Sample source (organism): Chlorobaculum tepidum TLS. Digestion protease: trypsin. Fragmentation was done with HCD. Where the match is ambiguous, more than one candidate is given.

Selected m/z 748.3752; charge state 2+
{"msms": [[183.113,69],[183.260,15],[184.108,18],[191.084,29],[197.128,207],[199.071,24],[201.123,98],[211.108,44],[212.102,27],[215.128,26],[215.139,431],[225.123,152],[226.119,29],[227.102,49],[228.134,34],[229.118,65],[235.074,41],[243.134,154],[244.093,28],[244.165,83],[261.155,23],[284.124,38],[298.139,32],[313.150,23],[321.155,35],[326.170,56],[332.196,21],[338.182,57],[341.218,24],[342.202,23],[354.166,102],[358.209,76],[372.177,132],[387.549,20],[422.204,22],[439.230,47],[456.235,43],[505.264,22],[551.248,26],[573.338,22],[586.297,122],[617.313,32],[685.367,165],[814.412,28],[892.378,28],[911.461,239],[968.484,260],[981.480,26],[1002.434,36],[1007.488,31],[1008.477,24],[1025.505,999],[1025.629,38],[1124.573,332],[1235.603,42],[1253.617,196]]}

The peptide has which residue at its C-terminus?
Arginine [R].

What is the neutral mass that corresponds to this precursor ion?
Subtract 1.00728 from the m/z and multiply the result by 2: 1494.736 Da.

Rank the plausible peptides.
EIEVGGPEVFTYR
Match confidence: near certain
Other contenders: nothing close

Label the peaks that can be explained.
| m/z | ion |
|---|---|
| 338.18 | y2 |
| 439.23 | y3 |
| 586.30 | y4 |
| 685.37 | y5 |
| 814.41 | y6 |
| 911.46 | y7 |
| 456.24 | y7^2 |
| 968.48 | y8 |
| 1025.51 | y9 |
| 1124.57 | y10 |
| 1253.62 | y11 |
| 243.13 | b2 |
| 372.18 | b3 |
| 321.16 | y2-NH3 |
| 422.20 | y3-NH3 |
| 1007.49 | y9-H2O |
| 1008.48 | y9-NH3 |
| 1235.60 | y11-H2O |
| 225.12 | b2-H2O |
| 354.17 | b3-H2O |
| 215.14 | a2 |
| 201.12 | internal EV-CO |
| 211.11 | internal EV-H2O |
| 212.10 | internal GGP |
| 227.10 | internal PE |
| 229.12 | internal EV |
| 284.12 | internal GPE |
| 326.17 | internal PEV |
| 342.20 | internal IEV |

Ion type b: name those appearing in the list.
b2 and b3.

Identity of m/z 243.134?
That's b2 at m/z 243.134, in other words the first 2 residues (EI), charge 1+.

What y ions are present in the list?
y2, y3, y4, y5, y6, y7, y8, y9, y10 and y11.